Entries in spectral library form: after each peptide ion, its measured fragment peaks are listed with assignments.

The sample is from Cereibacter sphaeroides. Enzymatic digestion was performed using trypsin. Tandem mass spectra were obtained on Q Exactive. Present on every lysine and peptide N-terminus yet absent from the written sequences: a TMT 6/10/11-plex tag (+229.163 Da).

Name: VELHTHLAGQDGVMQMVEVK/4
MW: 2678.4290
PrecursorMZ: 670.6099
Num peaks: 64
101.07 25 Q immonium
104.05 21 M immonium
110.07 48 H immonium
112.08 5
145.06 8
149.07 3
165.07 7
167.08 5
184.07 4
195.08 4
201.12 4
203.54 3
211.12 8
212.10 7
219.12 4
226.12 8
227.14 65
230.17 67 intact tag
245.18 3
248.18 9
251.15 4 internal LH
259.07 3
276.10 6
319.22 100
329.24 6 b1
352.20 3 internal LHT
361.02 3
370.09 3
376.28 48 y1
405.24 4 b5 2+
411.20 4
430.29 4 a2
446.24 12
450.77 4
458.28 14 b2
459.24 5
473.77 4 b6 2+
475.34 30 y2
482.24 4
543.37 3 a3
571.36 11 b3
586.38 30 y3-H2O
604.39 42 y3
667.43 12
685.44 4 y4-H2O
687.94 4
703.45 20 y4
708.42 12 b4
741.89 3
744.39 4 b12 2+
791.46 5 b5-H2O
809.47 7 b5
817.53 4
822.90 5
937.45 3
946.53 5 b6
1059.61 5 b7
1225.89 3
2053.97 4
2467.12 4
2473.78 4
2710.45 4
2720.20 4
2746.09 4
How sure: 90%

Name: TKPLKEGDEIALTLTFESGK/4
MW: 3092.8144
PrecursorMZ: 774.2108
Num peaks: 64
101.07 2
102.06 5 E immonium
103.05 2
120.08 64 F immonium
142.12 2
156.12 2
157.13 4
173.15 4
175.16 2
187.14 16 internal LT-CO
188.16 2
197.13 6 internal LT-H2O
199.07 2
215.14 9 internal LT
221.13 26 internal TF-CO
230.17 33 intact tag
231.11 3 internal TF-H2O
249.12 19 internal TF
268.16 3
277.12 8 internal FE
298.18 7
313.24 2
316.19 2 y4-H2O 2+
331.22 3 b1
344.74 3 b2 2+
376.27 17 y1
378.16 2 internal TFE
433.30 54 y2
462.31 2 b6 3+
502.32 2 y3-H2O
519.33 4
519.66 9 b8 3+
520.33 100 y3
562.67 11 b9 3+
591.03 3
600.37 11 b10 3+
624.04 21 b11 3+
631.36 11 y4-H2O
649.37 63 y4
652.74 3
661.74 6 b12 3+
681.08 2
688.47 5 b2
689.42 14
692.96 2 b6 2+
695.42 4 b13 3+
778.98 14 b8 2+
796.44 36 y5
843.00 2
843.50 15 b9 2+
869.49 2 internal PLKEGD
879.47 2 y6-H2O
886.05 5
897.48 26 y6
900.04 11 b10 2+
921.56 3
935.06 2
935.56 22 b11 2+
992.10 11 b12 2+
1010.57 5 y7
1033.62 10 b13-H2O 2+
1042.63 4 b13 2+
1111.62 3 y8
1140.69 2 b15-H2O 2+
How sure: 99%